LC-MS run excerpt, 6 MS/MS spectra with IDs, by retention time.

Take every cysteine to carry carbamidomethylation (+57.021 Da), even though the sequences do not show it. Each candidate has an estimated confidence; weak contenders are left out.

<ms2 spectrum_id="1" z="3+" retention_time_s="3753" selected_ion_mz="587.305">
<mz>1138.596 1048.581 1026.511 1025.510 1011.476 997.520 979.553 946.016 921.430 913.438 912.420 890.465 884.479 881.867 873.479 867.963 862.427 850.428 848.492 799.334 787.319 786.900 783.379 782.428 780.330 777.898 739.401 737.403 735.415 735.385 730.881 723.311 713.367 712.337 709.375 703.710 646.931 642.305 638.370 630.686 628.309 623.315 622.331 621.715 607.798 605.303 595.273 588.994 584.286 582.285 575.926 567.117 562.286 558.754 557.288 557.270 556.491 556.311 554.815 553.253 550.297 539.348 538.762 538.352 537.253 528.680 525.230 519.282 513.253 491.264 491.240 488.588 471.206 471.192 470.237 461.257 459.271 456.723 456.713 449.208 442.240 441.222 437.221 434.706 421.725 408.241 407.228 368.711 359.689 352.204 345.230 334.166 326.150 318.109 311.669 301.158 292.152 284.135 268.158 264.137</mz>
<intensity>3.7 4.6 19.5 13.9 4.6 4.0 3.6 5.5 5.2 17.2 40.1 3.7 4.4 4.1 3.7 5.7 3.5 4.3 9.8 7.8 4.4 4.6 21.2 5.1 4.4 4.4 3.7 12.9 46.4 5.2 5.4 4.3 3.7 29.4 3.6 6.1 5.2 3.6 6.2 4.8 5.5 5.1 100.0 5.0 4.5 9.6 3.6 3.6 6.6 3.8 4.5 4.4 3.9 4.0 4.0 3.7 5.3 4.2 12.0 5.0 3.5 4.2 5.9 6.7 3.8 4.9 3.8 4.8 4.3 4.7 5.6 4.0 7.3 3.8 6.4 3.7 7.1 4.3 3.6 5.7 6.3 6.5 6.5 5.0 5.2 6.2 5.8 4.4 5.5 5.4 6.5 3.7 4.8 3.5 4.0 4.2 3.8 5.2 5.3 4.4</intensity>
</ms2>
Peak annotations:
| m/z | ion |
|---|---|
| 311.669 | y5^2 |
| 345.230 | y3 |
| 442.240 | y4-NH3 |
| 456.713 | b8^2 |
| 459.271 | y4 |
| 513.253 | b9^2 |
| 605.303 | y5-NH3 |
| 622.331 | y5 |
| 735.415 | y6 |
| 848.492 | y7 |
| 912.420 | b8 |
| 1025.510 | b9 |
| 1138.596 | b10 |
Leading candidate: LAEHFQADLIYNGLR (0.90)
Calculated mass: 1758.9053 Da | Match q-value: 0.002

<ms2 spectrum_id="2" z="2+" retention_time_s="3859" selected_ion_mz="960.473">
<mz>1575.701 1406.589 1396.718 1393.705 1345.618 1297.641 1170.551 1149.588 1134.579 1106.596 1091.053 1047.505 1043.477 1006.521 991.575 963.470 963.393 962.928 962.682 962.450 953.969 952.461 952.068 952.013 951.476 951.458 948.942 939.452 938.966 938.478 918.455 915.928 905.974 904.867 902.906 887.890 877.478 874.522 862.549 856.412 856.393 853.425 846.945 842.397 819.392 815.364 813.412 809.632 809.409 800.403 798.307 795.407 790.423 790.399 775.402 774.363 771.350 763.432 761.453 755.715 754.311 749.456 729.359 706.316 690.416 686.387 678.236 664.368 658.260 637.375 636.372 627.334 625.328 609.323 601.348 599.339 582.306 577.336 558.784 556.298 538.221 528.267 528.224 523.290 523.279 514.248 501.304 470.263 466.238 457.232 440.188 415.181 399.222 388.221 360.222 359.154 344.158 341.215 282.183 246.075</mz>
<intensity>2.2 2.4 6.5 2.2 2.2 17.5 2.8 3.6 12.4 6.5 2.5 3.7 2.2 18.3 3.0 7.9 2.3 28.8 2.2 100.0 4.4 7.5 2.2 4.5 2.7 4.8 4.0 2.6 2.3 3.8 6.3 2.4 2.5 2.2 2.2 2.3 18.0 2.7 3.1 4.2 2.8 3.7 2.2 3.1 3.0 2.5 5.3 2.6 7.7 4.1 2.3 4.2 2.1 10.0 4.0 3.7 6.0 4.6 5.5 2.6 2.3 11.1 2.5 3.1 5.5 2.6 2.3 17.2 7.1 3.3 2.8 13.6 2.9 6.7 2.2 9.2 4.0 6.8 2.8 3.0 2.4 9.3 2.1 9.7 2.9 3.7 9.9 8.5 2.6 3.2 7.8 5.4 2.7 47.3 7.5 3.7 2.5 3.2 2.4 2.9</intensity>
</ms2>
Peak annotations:
| m/z | ion |
|---|---|
| 440.188 | b4 |
| 577.336 | y5 |
| 658.260 | b6 |
| 690.416 | y6 |
| 754.311 | b7-NH3 |
| 761.453 | y7 |
| 771.350 | b7 |
| 800.403 | y14-H2O^2 |
| 809.409 | y14^2 |
| 874.522 | y8 |
| 951.458 | precursor-H2O^2 |
| 1149.588 | y10 |
| 1393.705 | y12 |
Leading candidate: TNSHSMIDCLALSTLTR (0.90)
Calculated mass: 1918.9241 Da | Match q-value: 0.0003

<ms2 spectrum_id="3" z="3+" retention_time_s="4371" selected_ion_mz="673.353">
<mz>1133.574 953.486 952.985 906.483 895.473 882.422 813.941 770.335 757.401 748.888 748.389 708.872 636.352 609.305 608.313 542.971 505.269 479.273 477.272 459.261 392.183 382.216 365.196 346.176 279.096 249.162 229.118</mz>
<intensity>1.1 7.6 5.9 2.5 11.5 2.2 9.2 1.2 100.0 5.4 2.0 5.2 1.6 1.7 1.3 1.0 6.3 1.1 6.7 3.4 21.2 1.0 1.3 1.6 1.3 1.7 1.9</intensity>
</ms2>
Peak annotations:
| m/z | ion |
|---|---|
| 229.118 | b2 |
| 279.096 | int DY |
| 392.183 | b3 |
| 477.272 | a4 |
| 479.273 | int PAGRP |
| 505.269 | b4 |
| 608.313 | int PAGRPE |
| 708.872 | y12^2 |
| 748.389 | y13-H2O^2 |
| 748.888 | y13-NH3^2 |
| 757.401 | y13^2 |
| 813.941 | y14^2 |
| 895.473 | y15^2 |
| 906.483 | y7 |
| 952.985 | y16^2 |
| 953.486 | y16^2 isotope |
Leading candidate: LDYIPAGRPEPSLTWFR (0.90)
Calculated mass: 2017.0421 Da | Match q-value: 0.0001

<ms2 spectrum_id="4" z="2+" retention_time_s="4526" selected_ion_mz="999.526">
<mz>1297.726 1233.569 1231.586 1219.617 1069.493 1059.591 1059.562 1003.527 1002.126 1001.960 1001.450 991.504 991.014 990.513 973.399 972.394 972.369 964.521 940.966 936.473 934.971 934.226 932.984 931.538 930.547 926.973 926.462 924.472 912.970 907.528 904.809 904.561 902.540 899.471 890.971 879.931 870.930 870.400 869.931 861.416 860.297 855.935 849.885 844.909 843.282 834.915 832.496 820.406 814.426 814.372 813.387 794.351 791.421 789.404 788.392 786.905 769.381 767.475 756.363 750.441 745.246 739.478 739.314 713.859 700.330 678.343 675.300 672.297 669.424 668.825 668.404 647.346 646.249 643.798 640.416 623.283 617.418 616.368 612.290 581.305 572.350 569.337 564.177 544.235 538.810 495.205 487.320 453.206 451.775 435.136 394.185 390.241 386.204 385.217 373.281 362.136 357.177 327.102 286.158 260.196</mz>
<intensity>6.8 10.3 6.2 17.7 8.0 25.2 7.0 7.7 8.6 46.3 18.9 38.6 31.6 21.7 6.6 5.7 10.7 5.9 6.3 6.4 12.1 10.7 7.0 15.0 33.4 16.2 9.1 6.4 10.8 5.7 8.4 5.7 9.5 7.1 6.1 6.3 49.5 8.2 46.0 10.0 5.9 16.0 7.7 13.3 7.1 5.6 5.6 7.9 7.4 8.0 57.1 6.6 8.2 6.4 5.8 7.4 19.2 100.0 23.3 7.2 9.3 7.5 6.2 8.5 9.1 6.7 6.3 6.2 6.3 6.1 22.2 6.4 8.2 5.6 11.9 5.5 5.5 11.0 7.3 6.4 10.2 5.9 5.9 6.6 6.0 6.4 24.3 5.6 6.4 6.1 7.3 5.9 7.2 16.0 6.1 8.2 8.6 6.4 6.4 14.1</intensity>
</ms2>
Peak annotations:
| m/z | ion |
|---|---|
| 260.196 | y2 |
| 357.177 | int ENL |
| 373.281 | y3 |
| 385.217 | b3 |
| 487.320 | y4 |
| 616.368 | y5 |
| 640.416 | a6 |
| 668.404 | b6 |
| 713.859 | y11-NH3^2 |
| 739.478 | a7 |
| 750.441 | b7-NH3 |
| 756.363 | b12^2 |
| 767.475 | b7 |
| 813.387 | b13^2 |
| 855.935 | y14-H2O^2 |
| 861.416 | b14-NH3^2 |
| 869.931 | b14^2 |
| 902.540 | a8 |
| 926.462 | b15^2 |
| 930.547 | b8 |
| 990.513 | precursor-H2O^2 |
| 991.014 | precursor-NH3^2 |
| 1059.591 | b9 |
| 1219.617 | b10 |
| 1231.586 | y9 |
Leading candidate: IRDIGLVYECYENLIK (0.99)
Calculated mass: 1997.0292 Da | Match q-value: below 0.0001

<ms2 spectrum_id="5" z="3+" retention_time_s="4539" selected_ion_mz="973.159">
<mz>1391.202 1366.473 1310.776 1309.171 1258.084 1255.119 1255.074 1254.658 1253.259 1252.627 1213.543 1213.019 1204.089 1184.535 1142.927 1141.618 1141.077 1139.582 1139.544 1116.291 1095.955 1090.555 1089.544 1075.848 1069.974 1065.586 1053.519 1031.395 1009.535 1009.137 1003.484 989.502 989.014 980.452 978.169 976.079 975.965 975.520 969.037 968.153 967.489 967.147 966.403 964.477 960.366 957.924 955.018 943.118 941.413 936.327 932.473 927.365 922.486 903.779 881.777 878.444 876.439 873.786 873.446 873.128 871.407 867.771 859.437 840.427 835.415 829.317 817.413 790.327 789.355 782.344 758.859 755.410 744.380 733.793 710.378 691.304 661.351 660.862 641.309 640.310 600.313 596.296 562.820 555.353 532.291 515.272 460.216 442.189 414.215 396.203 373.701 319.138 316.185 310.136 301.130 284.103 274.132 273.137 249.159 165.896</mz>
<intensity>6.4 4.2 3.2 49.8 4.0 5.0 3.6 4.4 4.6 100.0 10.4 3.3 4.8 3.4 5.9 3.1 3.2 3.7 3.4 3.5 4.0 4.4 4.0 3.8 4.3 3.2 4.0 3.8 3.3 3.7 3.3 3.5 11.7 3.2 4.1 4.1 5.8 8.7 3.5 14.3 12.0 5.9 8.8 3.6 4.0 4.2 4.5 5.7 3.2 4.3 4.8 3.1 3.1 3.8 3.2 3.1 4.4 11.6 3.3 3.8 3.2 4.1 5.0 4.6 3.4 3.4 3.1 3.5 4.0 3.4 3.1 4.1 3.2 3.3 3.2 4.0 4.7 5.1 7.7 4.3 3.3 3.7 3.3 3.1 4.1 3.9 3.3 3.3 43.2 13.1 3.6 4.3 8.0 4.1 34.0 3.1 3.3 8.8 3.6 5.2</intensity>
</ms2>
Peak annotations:
| m/z | ion |
|---|---|
| 273.137 | a2 |
| 301.130 | b2 |
| 316.185 | y5^2 |
| 373.701 | y6^2 |
| 396.203 | b3-H2O |
| 414.215 | b3 |
| 515.272 | y4-NH3 |
| 532.291 | y4 |
| 640.310 | b5 |
| 660.862 | y11^2 |
| 835.415 | y22^3 |
| 932.473 | y16^2 |
| 967.147 | precursor-H2O^3 |
| 967.489 | precursor-NH3^3 |
| 989.014 | y17^2 |
| 1139.582 | y20^2 |
| 1204.089 | y21^2 |
| 1252.627 | y22^2 |
| 1309.171 | y23^2 |
Leading candidate: HYLPETAEILMPSDIQYGIDVSNRR (0.90)
Calculated mass: 2916.4440 Da | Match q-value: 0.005

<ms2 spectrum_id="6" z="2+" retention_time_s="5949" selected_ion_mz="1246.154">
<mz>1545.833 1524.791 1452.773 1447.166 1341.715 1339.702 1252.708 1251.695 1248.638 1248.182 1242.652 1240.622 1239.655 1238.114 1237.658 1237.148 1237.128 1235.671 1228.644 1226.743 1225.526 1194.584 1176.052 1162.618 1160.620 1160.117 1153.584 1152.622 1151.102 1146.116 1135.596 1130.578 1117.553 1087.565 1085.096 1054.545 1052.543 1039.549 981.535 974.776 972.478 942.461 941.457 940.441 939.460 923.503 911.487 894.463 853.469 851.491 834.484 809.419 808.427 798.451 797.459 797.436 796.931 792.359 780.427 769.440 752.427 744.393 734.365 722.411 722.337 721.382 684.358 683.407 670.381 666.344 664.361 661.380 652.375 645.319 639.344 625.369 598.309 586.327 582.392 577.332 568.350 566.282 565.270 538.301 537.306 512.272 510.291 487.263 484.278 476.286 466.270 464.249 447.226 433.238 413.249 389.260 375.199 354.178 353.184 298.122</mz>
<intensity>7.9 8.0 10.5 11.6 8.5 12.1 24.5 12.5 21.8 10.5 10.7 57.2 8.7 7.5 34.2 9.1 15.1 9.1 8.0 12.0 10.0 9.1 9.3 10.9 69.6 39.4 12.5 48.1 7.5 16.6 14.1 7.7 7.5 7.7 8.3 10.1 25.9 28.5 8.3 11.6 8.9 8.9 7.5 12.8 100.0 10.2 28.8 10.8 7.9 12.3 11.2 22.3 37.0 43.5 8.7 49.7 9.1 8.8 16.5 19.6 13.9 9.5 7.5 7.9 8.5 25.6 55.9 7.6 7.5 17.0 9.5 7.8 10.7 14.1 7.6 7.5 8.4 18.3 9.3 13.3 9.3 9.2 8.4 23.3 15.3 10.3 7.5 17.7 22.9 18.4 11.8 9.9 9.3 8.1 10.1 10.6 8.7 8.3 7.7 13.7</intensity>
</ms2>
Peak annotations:
| m/z | ion |
|---|---|
| 353.184 | b4-H2O |
| 466.270 | b5-H2O |
| 476.286 | y4 |
| 484.278 | b5 |
| 512.272 | int PTLAE |
| 537.306 | b6-H2O |
| 577.332 | y5 |
| 664.361 | y6 |
| 666.344 | b7-H2O |
| 684.358 | b7 |
| 721.382 | y7 |
| 797.436 | b8 |
| 808.427 | y8 |
| 894.463 | b9-NH3 |
| 911.487 | b9 |
| 939.460 | y9 |
| 1039.549 | b10 |
| 1052.543 | y10 |
| 1135.596 | b11-NH3 |
| 1151.102 | y22-H2O^2 |
| 1152.622 | b11 |
| 1153.584 | y11 |
| 1160.117 | y22^2 |
| 1160.620 | y22^2 isotope |
| 1237.148 | precursor-H2O^2 |
| 1237.658 | precursor-NH3^2 |
| 1240.622 | y12 |
| 1251.695 | b12 |
| 1339.702 | y13 |
| 1452.773 | y14 |
Leading candidate: ATPTLAELNQLVSTIMSGSTSTLR (0.99)
Calculated mass: 2490.3000 Da | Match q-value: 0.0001

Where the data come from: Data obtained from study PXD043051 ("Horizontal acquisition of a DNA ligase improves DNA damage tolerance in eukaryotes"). In terms of species, the sample is from Adineta vaga. Sample details: material: whole animal soluble protein extract. Proteins were proteolysed with trypsin. What were the spectra measured on? timsTOF Pro.